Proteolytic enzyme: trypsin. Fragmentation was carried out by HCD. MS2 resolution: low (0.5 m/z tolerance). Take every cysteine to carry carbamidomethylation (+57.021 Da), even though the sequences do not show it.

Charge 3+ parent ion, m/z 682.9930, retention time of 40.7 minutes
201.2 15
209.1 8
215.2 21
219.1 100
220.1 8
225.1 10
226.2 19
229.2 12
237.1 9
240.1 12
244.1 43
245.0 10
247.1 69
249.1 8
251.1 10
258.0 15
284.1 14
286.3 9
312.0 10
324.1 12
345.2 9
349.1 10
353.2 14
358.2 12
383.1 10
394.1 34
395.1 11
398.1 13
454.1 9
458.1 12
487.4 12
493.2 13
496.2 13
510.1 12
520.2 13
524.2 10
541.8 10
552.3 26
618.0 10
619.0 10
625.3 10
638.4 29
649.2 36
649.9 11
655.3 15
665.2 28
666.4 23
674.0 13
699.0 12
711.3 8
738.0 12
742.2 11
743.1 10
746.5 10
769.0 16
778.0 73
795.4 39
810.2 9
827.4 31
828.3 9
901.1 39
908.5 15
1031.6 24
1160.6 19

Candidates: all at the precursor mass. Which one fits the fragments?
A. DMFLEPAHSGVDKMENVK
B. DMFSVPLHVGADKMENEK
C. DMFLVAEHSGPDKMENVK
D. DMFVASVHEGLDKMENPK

(D)
Match counts for b and y ions: 7 for A, 8 for B, 7 for C and 16 for D.

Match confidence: very high, 99%
Peaks accounted for:
219.1,a2
226.2,y2-H2O
244.1,y2
247.1,b2
358.2,y3
394.1,b3
395.1,b3 isotope
493.2,b4
552.3,y15+++
649.2,y11++
699.0,y12++
746.5,y6
778.0,y14++
827.4,y15++
901.1,y16++
1031.6,y9
1160.6,y10